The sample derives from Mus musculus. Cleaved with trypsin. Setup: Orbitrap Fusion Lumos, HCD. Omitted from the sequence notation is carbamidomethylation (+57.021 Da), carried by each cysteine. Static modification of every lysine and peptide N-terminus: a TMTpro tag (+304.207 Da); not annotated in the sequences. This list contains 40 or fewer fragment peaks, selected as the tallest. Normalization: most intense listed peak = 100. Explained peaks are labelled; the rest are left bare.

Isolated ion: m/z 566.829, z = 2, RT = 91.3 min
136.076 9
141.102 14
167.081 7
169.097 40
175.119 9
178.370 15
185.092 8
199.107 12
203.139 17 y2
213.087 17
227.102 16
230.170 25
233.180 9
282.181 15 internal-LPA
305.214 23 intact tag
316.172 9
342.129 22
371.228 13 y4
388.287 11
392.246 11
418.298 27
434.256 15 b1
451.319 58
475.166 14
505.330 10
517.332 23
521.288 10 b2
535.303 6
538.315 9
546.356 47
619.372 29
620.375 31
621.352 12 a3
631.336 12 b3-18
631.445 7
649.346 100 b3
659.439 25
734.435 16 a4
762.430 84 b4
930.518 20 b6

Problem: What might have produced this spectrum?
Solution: {"ESQLPALA": "very likely"}

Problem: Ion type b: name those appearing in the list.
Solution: b1, b2, b3, b4 and b6.